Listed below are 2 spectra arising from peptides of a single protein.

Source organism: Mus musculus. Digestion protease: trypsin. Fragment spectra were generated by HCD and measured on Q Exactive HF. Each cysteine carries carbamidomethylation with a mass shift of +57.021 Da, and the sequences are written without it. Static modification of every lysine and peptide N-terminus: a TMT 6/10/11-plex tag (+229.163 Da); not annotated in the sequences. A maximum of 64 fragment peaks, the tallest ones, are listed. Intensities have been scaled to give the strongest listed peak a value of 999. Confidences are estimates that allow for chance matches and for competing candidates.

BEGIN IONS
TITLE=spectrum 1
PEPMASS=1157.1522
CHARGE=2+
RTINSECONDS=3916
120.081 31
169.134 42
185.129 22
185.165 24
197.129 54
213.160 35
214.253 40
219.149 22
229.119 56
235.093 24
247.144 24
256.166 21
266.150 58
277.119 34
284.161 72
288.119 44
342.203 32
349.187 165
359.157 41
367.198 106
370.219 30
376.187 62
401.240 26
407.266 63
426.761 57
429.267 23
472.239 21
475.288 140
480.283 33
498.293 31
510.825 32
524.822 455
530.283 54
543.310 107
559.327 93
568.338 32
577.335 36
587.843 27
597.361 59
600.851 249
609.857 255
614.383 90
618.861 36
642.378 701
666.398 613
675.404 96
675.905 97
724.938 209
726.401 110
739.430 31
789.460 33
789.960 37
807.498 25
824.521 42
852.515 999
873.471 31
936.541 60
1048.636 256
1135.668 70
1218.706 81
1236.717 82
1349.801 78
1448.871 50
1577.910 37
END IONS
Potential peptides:
#1 AQNVPLPVSTLVEFVIAATD (99%)
Fragment matches: 852.52: b(6) | 642.38: b(4) | 1048.64: b(8) | 543.31: b(3) | 614.38: a(4) | 1236.72: b(10) | 1218.71: b(10)-H2O | 1349.80: b(11) | 284.16: int. PVS | 1135.67: b(9) | 407.27: int. VPLP | 376.19: int. VEF | 597.36: int. PVSTLV | 266.15: int. PVS-H2O | 1448.87: b(12) | 288.12: y(3)-H2O | 824.52: a(6) | 359.16: y(4)-H2O | 1577.91: b(13) | 342.20: int. LVE | 498.29: int. PVSTL | 120.08: Imm-F | 739.43: b(5) | 401.24: int. VSTL | 235.09: y(2) | 429.27: b(2) | 472.24: y(5)-H2O | 256.17: int. IAA

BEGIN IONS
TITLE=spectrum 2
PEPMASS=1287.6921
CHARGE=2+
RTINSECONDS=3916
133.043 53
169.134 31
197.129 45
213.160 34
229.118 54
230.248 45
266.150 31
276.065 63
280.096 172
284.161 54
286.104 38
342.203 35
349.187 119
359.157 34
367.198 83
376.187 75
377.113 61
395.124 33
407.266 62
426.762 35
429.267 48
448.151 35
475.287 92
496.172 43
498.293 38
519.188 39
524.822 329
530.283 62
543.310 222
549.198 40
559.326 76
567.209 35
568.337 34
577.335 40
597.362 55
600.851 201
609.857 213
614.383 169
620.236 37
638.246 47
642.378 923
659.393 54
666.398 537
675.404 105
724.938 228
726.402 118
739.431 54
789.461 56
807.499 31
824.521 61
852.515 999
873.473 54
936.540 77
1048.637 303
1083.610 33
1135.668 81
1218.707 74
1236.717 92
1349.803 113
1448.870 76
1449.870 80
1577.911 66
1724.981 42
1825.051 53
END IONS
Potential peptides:
#1 AQNVPLPVSTLVEFVIAATDCT (99%)
Fragment matches: 852.52: b(6) | 642.38: b(4) | 1048.64: b(8) | 543.31: b(3) | 280.10: y(2) | 614.38: a(4) | 1349.80: b(11) | 1236.72: b(10) | 1135.67: b(9) | 1449.87: b(12) iso1 | 1448.87: b(12) | 376.19: int. VEF | 1218.71: b(10)-H2O | 1577.91: b(13) | 276.07: int. DC | 407.27: int. VPLP | 824.52: a(6) | 377.11: y(3)-H2O | 597.36: int. PVSTLV | 284.16: int. PVS | 739.43: b(5) | 229.12: int. VE | 133.04: Imm-C(cam) | 429.27: b(2) | 638.25: y(6) | 197.13: int. VP | 496.17: y(4) | 1724.98: b(14) | 549.20: y(5)-H2O | 498.29: int. PVSTL | 620.24: y(6)-H2O | 567.21: y(5) | 342.20: int. LVE | 448.15: int. ATDC | 213.16: int. LV | 359.16: int. AATD | 395.12: y(3) | 266.15: int. PVS-H2O | 169.13: int. VP-CO

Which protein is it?
Alpha-2-HS-glycoprotein (Ahsg, P29699).

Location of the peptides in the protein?
AQNVPLPVSTLVEFVIAATD (188-207), AQNVPLPVSTLVEFVIAATDCT (188-209).

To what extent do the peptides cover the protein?
The sequence coverage is 22 of 345 residues, equal to 6%.